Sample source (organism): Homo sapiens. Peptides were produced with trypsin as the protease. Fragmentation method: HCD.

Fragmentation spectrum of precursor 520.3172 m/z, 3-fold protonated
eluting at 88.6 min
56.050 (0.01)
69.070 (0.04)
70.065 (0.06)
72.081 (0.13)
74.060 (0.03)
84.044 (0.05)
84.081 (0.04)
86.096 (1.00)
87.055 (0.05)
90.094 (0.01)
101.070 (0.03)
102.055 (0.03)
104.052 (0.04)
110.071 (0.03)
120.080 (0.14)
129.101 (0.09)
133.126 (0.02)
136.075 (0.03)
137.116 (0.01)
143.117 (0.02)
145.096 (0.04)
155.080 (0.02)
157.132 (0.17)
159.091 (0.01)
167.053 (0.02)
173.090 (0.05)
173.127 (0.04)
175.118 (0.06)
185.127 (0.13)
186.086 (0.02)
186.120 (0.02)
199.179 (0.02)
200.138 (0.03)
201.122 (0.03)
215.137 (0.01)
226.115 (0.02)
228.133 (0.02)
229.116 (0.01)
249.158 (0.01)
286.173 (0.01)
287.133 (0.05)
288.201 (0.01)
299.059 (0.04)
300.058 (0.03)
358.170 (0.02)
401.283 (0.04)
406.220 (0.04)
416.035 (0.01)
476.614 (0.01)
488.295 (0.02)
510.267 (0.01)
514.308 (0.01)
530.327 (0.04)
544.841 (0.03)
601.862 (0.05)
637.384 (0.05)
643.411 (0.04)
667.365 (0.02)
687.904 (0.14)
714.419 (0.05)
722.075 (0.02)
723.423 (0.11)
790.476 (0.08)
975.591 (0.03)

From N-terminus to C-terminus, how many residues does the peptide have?
It has 14 residues.

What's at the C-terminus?
Arginine, i.e. R.

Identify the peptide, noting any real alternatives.
IATANLGKFLELLR
Estimated confidence: 99%

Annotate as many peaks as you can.
74.060 [immonium T], 84.044 [immonium E-H2O], 84.081 [immonium K-NH3], 86.096 [immonium L/I], 87.055 [immonium N], 102.055 [immonium E], 120.080 [immonium F], 145.096 [internal AT-CO], 155.080 [internal AT-H2O], 157.132 [a2], 173.090 [internal AT], 175.118 [y1], 185.127 [b2], 186.086 [internal AN], 186.120 [internal GK], 200.138 [internal NL-CO], 228.133 [internal NL], 286.173 [b3], 287.133 [internal TAN], 288.201 [y2], 358.170 [internal ATAN], 401.283 [y3], 488.295 [y8^2], 514.308 [precursor-H2O^3], 530.327 [y4], 544.841 [y9^2], 601.862 [y10^2], 637.384 [y11^2], 643.411 [y5], 687.904 [y12^2], 714.419 [y13-H2O^2], 723.423 [y13^2], 790.476 [y6], 975.591 [y8]

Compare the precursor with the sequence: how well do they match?
Referenced to the computed m/z of 520.3154, the error is +3.5 ppm.

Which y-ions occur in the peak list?
y1, y2, y3, y4, y5, y6, y8, y9, y10, y11, y12 and y13.

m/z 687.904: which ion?
m/z 687.904 is due to y12^2, that is, the last 12 residues (TANLGKFLELLR), charge 2+.

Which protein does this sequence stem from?
Transmembrane protein 214 (TMEM214, Q6NUQ4), residues 233 to 246.